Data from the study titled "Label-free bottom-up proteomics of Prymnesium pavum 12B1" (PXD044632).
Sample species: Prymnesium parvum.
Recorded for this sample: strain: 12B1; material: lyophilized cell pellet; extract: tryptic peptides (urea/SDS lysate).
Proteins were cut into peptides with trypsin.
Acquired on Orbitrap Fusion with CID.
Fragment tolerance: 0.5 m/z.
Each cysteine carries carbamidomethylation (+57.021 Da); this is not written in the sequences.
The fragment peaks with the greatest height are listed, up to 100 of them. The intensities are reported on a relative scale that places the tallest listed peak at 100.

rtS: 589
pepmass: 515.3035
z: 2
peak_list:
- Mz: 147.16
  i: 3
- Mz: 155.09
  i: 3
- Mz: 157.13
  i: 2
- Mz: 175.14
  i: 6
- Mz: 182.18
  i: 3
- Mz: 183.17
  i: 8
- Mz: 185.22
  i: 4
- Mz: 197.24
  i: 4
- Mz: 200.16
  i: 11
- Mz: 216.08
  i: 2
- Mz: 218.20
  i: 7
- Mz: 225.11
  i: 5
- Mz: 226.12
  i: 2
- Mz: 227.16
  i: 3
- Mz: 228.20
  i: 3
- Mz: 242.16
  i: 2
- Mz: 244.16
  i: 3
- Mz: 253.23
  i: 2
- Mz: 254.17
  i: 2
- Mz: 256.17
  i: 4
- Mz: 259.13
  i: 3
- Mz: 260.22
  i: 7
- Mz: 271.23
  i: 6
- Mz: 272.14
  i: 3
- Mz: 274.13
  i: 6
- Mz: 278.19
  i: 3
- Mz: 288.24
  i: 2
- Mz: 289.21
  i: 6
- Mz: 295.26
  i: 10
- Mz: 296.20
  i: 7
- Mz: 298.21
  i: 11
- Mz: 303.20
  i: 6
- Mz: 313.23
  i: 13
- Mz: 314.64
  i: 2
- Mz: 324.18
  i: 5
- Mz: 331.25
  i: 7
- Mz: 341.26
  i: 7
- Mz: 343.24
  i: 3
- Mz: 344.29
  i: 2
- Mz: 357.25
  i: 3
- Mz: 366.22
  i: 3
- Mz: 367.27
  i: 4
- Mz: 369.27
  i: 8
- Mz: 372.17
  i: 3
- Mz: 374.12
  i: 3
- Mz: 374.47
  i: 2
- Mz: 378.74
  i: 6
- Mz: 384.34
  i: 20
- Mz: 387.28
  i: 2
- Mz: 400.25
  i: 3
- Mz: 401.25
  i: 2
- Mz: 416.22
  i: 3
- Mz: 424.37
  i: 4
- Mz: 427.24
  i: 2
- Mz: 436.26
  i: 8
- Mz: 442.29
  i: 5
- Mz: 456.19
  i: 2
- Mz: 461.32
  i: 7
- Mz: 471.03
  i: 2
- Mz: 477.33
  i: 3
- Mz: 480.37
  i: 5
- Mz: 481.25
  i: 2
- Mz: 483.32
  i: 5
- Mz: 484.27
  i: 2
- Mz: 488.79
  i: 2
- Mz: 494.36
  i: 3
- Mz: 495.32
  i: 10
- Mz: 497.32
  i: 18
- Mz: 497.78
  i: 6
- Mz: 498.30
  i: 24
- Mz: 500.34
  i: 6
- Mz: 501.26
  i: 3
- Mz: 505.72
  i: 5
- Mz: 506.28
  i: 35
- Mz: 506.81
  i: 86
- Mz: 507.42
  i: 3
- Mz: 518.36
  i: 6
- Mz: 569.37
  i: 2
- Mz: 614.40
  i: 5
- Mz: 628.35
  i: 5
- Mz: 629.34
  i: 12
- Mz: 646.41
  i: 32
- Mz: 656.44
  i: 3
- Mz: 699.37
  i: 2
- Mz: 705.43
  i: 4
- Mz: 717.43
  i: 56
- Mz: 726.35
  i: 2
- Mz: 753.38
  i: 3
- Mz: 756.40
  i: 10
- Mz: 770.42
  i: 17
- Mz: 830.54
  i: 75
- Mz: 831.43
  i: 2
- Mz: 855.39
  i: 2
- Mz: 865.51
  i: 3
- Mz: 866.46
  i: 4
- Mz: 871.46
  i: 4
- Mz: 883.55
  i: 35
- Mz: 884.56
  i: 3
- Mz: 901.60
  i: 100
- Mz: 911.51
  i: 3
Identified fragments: y1 (147.16) | y2 (260.22) | y4 (461.32) | y5 (518.36) | y6 (646.41) | y7 (717.43) | y8 (830.54) | y9 (901.60) | b2 (200.16) | b3 (313.23) | b4 (384.34) | b6 (569.37) | b7 (656.44) | b8 (770.42) | b9 (883.55) | y3-NH3 (357.25) | y5-H2O (500.34) | y6-NH3 (629.34) | b2-H2O (182.18) | b2-NH3 (183.17) | b3-H2O (295.26) | b4-H2O (366.22) | b4-NH3 (367.27) | b5-H2O (494.36) | b5-NH3 (495.32) | b9-H2O (865.51) | prec-H2O++ (506.28) | y8 iso1 (831.43)
Proposed peptides: {"KALAQGSNLK": 0.99}
Formula: C44H80N14O14
Theoretical neutral mass: 1028.5978 Da
Precursor error: -5.2 ppm
Explained intensity: 55%
Bonds covered: 9 of 9
Taxon: Prymnesium parvum
Termini: one end was not made by the enzyme
Order not shown by the fragments: none